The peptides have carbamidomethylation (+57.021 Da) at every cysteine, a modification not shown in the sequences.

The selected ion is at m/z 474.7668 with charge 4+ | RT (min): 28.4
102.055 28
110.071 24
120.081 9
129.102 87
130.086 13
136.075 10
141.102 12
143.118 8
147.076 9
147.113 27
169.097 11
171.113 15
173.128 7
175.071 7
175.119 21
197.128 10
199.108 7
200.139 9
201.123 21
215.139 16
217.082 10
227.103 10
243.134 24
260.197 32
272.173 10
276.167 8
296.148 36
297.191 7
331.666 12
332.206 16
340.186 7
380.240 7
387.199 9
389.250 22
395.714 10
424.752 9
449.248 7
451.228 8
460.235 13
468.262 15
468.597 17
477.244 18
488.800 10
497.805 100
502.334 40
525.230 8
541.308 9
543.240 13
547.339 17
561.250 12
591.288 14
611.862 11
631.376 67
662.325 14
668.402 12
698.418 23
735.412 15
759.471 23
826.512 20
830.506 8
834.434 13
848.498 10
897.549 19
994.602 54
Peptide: LGSSSEIEVPAKTTHVLK
Assignment confidence: very strong
Other candidates: -
Modified residues: none; Molecular formula: C83H142N22O28; Theoretical neutral mass: 1895.0364 Da; Precursor mass error: +0.9 ppm; Intensity explained: 47%; Protein match: MICOS complex subunit MIC27 (APOOL, Q6UXV4); Residues: 201-218; Protein's organism: Homo sapiens; Neutral mass: 1895.038 Da; Order not shown by the fragments: L1-G2, S3-E6, T13-V16
Interpreted peaks:
102.055 28 Imm-E
110.071 24 Imm-H
120.081 9 ?
129.102 87 y1-H2O
130.086 13 y1-NH3
136.075 10 ?
141.102 12 ?
143.118 8 a2
147.076 9 ?
147.113 27 y1
169.097 11 ?
171.113 15 b2
173.128 7 ?
175.071 7 ?
175.119 21 ?
197.128 10 ?
199.108 7 ?
200.139 9 ?
201.123 21 ?
215.139 16 ?
217.082 10 ?
227.103 10 ?
243.134 24 ?
260.197 32 y2
272.173 10 ?
276.167 8 ?
296.148 36 ?
297.191 7 int(PAK)
331.666 12 ?
332.206 16 y9+++
340.186 7 ?
380.240 7 ?
387.199 9 ?
389.250 22 ?
395.714 10 ?
424.752 9 ?
449.248 7 ?
451.228 8 ?
460.235 13 ?
468.262 15 ?
468.597 17 ?
477.244 18 ?
488.800 10 y9-H2O++
497.805 100 y9++
502.334 40 ?
525.230 8 ?
541.308 9 ?
543.240 13 b6-H2O
547.339 17 y10++
561.250 12 b6
591.288 14 ?
611.862 11 y11++
631.376 67 ?
662.325 14 ?
668.402 12 y12++
698.418 23 y6
735.412 15 ?
759.471 23 ?
826.512 20 y7
830.506 8 ?
834.434 13 ?
848.498 10 ?
897.549 19 y8
994.602 54 y9

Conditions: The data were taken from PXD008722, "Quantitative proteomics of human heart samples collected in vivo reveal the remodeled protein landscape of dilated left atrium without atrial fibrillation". Source species: Homo sapiens. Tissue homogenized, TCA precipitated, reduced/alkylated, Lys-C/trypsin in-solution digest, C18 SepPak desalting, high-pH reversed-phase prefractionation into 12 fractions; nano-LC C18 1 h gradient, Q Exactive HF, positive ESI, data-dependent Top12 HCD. Conditions of this sample: material: right atrium biopsy; clinical group: mitral valve regurgitation; fraction: 1. The digest was prepared with trypsin. Precursor fragmentation: HCD.